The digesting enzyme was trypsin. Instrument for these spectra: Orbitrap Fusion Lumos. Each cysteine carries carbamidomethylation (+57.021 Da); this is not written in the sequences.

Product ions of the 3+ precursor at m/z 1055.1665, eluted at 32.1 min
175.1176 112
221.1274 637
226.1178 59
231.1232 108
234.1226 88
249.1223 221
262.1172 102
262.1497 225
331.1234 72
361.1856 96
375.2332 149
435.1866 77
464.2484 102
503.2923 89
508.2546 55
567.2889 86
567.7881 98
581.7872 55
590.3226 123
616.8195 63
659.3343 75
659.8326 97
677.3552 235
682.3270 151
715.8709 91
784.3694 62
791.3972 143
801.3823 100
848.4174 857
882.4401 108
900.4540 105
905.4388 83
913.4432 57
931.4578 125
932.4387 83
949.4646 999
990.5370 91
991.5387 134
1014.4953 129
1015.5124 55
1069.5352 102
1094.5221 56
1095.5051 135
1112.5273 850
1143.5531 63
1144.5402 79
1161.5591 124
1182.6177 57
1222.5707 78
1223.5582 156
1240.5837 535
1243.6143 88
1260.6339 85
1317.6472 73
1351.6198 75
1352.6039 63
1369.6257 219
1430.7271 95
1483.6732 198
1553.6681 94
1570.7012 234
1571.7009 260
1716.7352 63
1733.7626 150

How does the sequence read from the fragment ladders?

The precursor at m/z 1055.1665, charge 3+, has a neutral mass of 3162.478 Da.

y series, C-terminal residue first, counted from water plus a proton (19.018):
y1 175.1176: +156.0998 = R
y2 262.1497: +87.0321 = S
y3 375.2332: +113.0835 = L/I
y4 503.2923: +128.0591 = Q
y5 590.3226: +87.0303 = S
y6 677.3552: +87.0326 = S
y7 791.3972: +114.0420 = N
y8 848.4174: +57.0202 = G
y9 949.4646: +101.0472 = T
y10 1112.5273: +163.0627 = Y
y11 1240.5837: +128.0564 = Q
y12 1369.6257: +129.0420 = E
y13 1483.6732: +114.0475 = N
y14 1570.7012: +87.0280 = S
y15 1733.7626: +163.0614 = Y
From the final y ion to the whole peptide (MH+): 1429.72 = a stretch that the mass alone does not identify

The b ions, taken from the N-terminus, build up from a proton (1.007):
b2 249.1223: +248.1150 = maybe F + T; order not shown
b? 435.1866: +186.0643 = maybe W, or A + D, or E + G; order not shown
b? 801.3823: +366.1957 = a stretch that the mass alone does not identify
b? 900.4540: +99.0717 = V
b? 1014.4953: +114.0413 = N
b? 1161.5591: +147.0638 = F
b? 1260.6339: +99.0748 = V
b? 1317.6472: +57.0133 = G
b? 1430.7271: +113.0799 = L/I

From these steps alone: <248.1150><186.0643><366.1957>VNFVGLYSNEQYTGNSSQLSR. L stands for leucine or isoleucine, which have the same mass.

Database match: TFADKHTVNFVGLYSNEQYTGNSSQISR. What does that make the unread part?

Gap 248.1150 -> TF (248.116)
Gap 186.0643 -> AD (186.064)
Gap 366.1957 -> KHT (366.202)
The peptide's calculated mass is 3162.501 Da.

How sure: confident, 99%
Fragment assignments: y1 at 175.1176, a2 at 221.1274, internal-NF-CO at 234.1226, b2 at 249.1223, internal-NF at 262.1172, y2 at 262.1497, internal-SNE at 331.1234, internal-VNF at 361.1856, y3 at 375.2332, b4 at 435.1866, y4 at 503.2923, y5 at 590.3226, b12(2+) at 659.3343, b12(2+) iso1 at 659.8326, y6 at 677.3552, b6-H2O at 682.3270, b13(2+) at 715.8709, y7 at 791.3972, b7 at 801.3823, y8 at 848.4174, b8-H2O at 882.4401, b8 at 900.4540, y9-H2O at 931.4578, y9-NH3 at 932.4387, y9 at 949.4646, b9 at 1014.4953, y10-H2O at 1094.5221, y10-NH3 at 1095.5051, y10 at 1112.5273, b10-H2O at 1143.5531, b10-NH3 at 1144.5402, b10 at 1161.5591, y11-H2O at 1222.5707, y11-NH3 at 1223.5582, y11 at 1240.5837, b11-NH3 at 1243.6143, b11 at 1260.6339, b12 at 1317.6472, y12-H2O at 1351.6198, y12-NH3 at 1352.6039, y12 at 1369.6257, b13 at 1430.7271, y13 at 1483.6732, y14-NH3 at 1553.6681, y14 at 1570.7012, y14 iso1 at 1571.7009, y15-NH3 at 1716.7352, y15 at 1733.7626